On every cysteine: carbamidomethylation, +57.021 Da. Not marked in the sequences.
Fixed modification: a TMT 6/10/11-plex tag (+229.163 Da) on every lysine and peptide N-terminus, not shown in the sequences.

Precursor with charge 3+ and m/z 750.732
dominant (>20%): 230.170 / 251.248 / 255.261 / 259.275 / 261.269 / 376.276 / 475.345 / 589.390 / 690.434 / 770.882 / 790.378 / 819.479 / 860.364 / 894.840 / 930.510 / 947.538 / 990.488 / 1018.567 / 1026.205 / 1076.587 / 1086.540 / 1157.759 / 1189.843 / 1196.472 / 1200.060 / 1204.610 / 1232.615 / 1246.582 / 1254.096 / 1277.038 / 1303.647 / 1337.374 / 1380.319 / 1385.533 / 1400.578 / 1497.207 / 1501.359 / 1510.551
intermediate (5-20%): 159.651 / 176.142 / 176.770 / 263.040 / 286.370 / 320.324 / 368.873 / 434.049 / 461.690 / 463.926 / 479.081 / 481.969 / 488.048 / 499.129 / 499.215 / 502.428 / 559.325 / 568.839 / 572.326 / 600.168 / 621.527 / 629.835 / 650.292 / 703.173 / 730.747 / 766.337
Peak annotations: 230.170 intact tag; 376.276 y1; 475.345 y2; 589.390 y3; 690.434 y4; 790.378 b4; 819.479 y5; 930.510 y6-NH3; 947.538 y6; 990.488 b6; 1018.567 y7; 1086.540 b7-NH3; 1232.615 b8; 1303.647 b9
Shortlist: {"RCEDSLLEAQETNVK": "99%"}
Modifications: only the fixed ones | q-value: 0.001 | Protein: Uncharacterized protein (MGAL_10B005399, A0A8B6FD06) | Position in protein: 57-71 | Precursor neutral mass: 2249.174 Da | Stretches of unproven order: R1-D4, S5-L6, L7-E8

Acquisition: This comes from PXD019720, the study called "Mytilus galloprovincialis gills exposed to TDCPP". This sample is of Mytilus galloprovincialis origin. Mediterranean mussels were exposed for 7 and 28 days to seawater (control), an acetone solvent control, or 10 µg/L of the flame retardant TDCPP, and their gill proteomes were compared. Gill protein pools from the six treatments were labelled with TMT 6-plex, with one pool per treatment in each of three multiplexed experiments. Each experiment was split into eight high-pH reversed-phase fractions. Experimental condition: run type: fraction series; material: gills; mixed conditions: control, solvent control (acetone) and TDCPP 10 µg/L at 7 and 28 days; extract: high pH reversed-phase peptide fraction; fraction: fraction 2. Proteolysis was carried out with trypsin. Instrument = LTQ Orbitrap Elite.